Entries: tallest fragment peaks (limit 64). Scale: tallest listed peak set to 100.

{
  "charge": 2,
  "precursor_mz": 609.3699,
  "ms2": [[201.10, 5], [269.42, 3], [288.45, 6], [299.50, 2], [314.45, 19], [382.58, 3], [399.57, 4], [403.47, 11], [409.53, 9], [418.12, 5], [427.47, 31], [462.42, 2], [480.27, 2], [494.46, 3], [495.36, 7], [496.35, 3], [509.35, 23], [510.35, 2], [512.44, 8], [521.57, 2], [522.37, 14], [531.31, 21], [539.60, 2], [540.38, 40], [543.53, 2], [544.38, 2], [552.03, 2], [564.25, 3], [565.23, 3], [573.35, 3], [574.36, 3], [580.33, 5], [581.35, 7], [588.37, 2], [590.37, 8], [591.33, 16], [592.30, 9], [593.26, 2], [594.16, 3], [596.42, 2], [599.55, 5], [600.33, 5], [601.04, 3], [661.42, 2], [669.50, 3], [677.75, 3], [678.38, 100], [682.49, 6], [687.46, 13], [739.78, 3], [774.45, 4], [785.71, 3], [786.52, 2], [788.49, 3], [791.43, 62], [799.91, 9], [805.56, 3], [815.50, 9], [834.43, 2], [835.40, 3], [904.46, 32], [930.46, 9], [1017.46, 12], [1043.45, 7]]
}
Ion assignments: 403.47 -> y3+ | 531.31 -> y4+ | 678.38 -> y5+ | 791.43 -> y6+ | 904.46 -> y7+ | 1017.46 -> y8+ | 509.35 -> y8++ | 201.10 -> b2+ | 314.45 -> b3+ | 427.47 -> b4+ | 540.38 -> b5+ | 687.46 -> b6+ | 815.50 -> b7+ | 930.46 -> b8+ | 661.42 -> y5-NH3+ | 774.45 -> y6-NH3+ | 409.53 -> b4-H2O+ | 522.37 -> b5-H2O+ | 669.50 -> b6-H2O+ | 512.44 -> a5+
Top candidate: SLLLIFQDLR, 90%
PTMs: none
Mass error: +6.0 ppm
Bonds covered: 7 of 9
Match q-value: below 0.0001
Protein match: Fasciclin-2 (BEMITA_LOCUS6121, A0A9P0A8M9)
Taxon: Bemisia tabaci
Order taken from the database: S1-L2, L9-R10

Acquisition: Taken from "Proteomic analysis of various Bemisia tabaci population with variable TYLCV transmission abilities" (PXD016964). Derived from Bemisia tabaci. The sample: material: whole adult insects; medium: cotton seedlings. The protein sample was treated with trypsin for digestion. Acquired on LTQ Orbitrap Velos. Low-resolution MS/MS; allow 0.5 m/z on fragment masses.